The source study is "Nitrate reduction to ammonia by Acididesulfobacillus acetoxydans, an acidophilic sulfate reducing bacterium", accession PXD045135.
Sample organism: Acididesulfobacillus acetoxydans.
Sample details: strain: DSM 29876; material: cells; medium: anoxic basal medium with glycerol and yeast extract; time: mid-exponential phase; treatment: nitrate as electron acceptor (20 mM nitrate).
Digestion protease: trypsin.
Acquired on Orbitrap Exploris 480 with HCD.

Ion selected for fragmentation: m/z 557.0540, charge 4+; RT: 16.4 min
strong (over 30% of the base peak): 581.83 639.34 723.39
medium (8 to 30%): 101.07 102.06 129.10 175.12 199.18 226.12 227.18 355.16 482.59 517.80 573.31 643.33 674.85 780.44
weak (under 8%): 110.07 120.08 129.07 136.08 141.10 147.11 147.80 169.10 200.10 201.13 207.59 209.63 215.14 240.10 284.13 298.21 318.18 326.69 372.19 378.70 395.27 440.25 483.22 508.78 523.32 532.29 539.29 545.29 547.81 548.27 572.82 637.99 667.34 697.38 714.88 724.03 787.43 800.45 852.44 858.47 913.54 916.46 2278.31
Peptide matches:
1) IIAPQEQPADQGGEILRPHR (99%)
PTMs: none
Elemental formula: C96H157N31O30
Mass error: +7.0 ppm
Intensity explained: 69%
Bonds covered: 11 of 19
Protein match: Holliday junction branch migration complex subunit RuvB (ruvB, A0A8S0X5I6)
Position in protein: 5-24
Residues whose order the peaks leave open: G12-H19
Peak labels: immonium Q (101.07) | immonium E (102.06) | immonium H (110.07) | internal-AP-CO (141.10) | internal-AP (169.10) | y1+ (175.12) | a2+ (199.18) | internal-PQ (226.12) | b2+ (227.18) | b3+ (298.21) | internal-PQE (355.16) | b4+ (395.27) | y13+++ (482.59) | internal-PQEQ (483.22) | y9++ (517.80) | b5+ (523.32) | y10-H2O++ (572.82) | y10-NH3++ (573.31) | y10++ (581.83) | y11++ (639.34) | y17+++ (643.33) | y12++ (674.85) | y13-NH3++ (714.88) | y13++ (723.39) | b7+ (780.44) | y14++ (787.43)